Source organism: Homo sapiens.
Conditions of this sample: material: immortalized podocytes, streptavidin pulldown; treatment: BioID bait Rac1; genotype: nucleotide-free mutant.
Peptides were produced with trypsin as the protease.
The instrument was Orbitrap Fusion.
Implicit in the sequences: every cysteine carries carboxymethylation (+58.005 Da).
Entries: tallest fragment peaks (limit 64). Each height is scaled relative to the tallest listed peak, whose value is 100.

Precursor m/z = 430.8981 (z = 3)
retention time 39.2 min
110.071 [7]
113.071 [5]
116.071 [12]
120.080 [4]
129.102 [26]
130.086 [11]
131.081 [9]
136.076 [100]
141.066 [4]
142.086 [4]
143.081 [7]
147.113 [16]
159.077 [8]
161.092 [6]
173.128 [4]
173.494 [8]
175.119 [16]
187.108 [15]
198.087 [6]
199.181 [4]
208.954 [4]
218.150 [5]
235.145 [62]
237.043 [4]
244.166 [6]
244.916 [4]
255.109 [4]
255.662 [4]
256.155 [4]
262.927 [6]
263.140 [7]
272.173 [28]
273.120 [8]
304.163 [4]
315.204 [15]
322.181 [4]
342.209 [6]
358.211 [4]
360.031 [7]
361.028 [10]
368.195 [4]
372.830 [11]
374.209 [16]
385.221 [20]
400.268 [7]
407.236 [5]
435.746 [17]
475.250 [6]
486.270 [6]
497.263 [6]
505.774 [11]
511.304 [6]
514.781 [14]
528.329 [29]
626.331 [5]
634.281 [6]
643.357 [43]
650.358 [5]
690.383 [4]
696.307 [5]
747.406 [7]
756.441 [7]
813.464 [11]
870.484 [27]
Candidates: {"YVGTGGIDQKPR": "almost certain"}
Mods: none
Theoretical neutral mass: 1289.6728 Da
Explained intensity: 59%
Cleavages seen: 10 of 11
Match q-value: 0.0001
Source protein: Cell surface hyaluronidase CEMIP2 (CEMIP2, Q9UHN6)
Protein positions: 847-858
Organism: Homo sapiens
Precursor neutral mass: 1289.672 Da
Fragment matches: 136.076 immonium Y | 235.145 a2 | 643.357 y5 | 528.329 y4 | 272.173 y2 | 870.484 y8 | 435.746 y8++ | 175.119 y1 | 514.781 y10++ | 813.464 y7 | 505.774 y10-H2O++ | 131.081 int(GT-CO) | 159.077 int(GT) | 273.120 int(GTGG) | 756.441 y6 | 263.140 b2 | 400.268 y3 | 486.270 y9++ | 511.304 y4-NH3 | 626.331 y5-NH3 | 407.236 y7++ | 141.066 int(GT-H2O) | 322.181 y5++ | 256.155 y4-NH3++